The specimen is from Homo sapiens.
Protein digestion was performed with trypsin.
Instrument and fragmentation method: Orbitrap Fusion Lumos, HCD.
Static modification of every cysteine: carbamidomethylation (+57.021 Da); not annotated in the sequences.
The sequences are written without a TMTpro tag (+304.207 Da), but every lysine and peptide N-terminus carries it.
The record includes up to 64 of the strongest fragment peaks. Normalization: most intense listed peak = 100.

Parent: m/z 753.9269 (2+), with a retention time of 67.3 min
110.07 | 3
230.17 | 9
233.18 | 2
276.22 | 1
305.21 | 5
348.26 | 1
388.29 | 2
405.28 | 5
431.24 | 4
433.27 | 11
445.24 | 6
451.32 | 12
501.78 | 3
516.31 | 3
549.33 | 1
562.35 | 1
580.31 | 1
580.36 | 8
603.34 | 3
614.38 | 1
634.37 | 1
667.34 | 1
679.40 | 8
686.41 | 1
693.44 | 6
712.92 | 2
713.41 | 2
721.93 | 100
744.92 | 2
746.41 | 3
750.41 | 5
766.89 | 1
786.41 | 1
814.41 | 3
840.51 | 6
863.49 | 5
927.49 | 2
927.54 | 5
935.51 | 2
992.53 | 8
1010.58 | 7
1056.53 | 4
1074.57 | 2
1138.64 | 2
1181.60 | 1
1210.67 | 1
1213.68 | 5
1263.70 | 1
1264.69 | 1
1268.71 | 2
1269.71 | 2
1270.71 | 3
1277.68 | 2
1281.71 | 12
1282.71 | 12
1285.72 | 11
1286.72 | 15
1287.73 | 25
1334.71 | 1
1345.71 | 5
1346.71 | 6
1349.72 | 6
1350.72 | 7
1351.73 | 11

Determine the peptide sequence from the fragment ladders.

Precursor: m/z 753.9269; charge: 2+; neutral mass: 1505.839 Da.

Beginning at water plus a proton (19.018), read the y ions from the C-terminus:
y1 451.32: +432.30 = K(+304.21)
y2 580.36: +129.04 = E
y3 693.44: +113.08 = L/I
y4 840.51: +147.07 = F
y5 927.54: +87.03 = S
y6 1074.57: +147.03 = M(+15.99)
Difference between MH+ and the last y ion: 432.28 = Q with the terminal +304.21

b ions in order from the N-terminus, measured from a proton (1.007):
b1 433.27: +432.26 = Q with the terminal +304.21
b2 580.31: +147.04 = M(+15.99)
b3 667.34: +87.03 = S
b4 814.41: +147.07 = F
b5 927.49: +113.08 = L/I
b6 1056.53: +129.04 = E
MH+ minus water minus the last b ion: 432.31 = K(+304.21)

The peptide QM(ox)SFLEK is the match, with a theoretical mass of 1505.841 Da. The masses do not tell L from I, so that choice is not read from the ladders.

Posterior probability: 0.99
Fragment annotation: y1 +K 451.32 | y2 +E 580.36 | y3 +L 693.44 | y4 +F 840.51 | y5 +S 927.54 | y6 +M(ox) 1074.57 | b1 +Q 433.27 | b2 +M(ox) 580.31 | b3 +S 667.34 | b4 +F 814.41 | b5 +L 927.49 | b6 +E 1056.53 | y2-H2O 562.35 | y6-CH4SO 1010.58 | b2-CH4SO 516.31 | b3-CH4SO 603.34 | b4-CH4SO 750.41 | b5-CH4SO 863.49 | b6-CH4SO 992.53 | a1 405.28 | a4 786.41 | prec-CH4SO^2+ 721.93 | prec-H2O^2+ 744.92 | intact tag 305.21